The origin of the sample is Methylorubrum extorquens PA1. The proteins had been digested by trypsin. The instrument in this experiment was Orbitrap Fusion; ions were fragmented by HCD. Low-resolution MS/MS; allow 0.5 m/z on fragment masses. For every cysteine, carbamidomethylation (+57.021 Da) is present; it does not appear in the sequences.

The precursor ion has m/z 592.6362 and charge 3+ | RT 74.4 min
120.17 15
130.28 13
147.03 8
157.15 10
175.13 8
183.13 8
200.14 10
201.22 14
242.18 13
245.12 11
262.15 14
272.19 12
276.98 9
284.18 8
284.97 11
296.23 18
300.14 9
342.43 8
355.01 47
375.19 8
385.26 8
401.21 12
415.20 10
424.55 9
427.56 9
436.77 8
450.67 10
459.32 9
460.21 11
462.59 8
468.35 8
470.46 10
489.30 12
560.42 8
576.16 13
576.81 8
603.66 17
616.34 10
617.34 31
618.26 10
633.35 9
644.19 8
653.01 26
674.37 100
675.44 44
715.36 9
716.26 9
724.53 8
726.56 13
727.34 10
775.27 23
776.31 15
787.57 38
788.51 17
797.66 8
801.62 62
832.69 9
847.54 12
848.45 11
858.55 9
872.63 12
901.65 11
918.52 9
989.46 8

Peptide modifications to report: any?
Nope.

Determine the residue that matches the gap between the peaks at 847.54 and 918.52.
That is a gap of 70.98, so it matches alanine (A) (residue mass 71.04).

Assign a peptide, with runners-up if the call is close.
{"QVFEEVDAALGQNLSR": "99%"}

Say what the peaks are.
mz,ion
120.17,imm F
157.15,y1-H2O
175.13,y1
200.14,a2
245.12,y2-NH3 or y4^2
262.15,y2
460.21,b8^2
489.30,y4
617.34,y5
618.26,y5 M+1
633.35,b5
674.37,y6
675.44,y6 M+1
715.36,b6-NH3
787.57,y7
788.51,y7 M+1
801.62,b15^2
847.54,b7
858.55,y8
918.52,b8
989.46,b9

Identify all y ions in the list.
y1, y2, y4, y5, y6, y7 and y8.

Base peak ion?
The peak at m/z 674.37 comes from y6, that is, the last 6 residues (GQNLSR), charge 1+.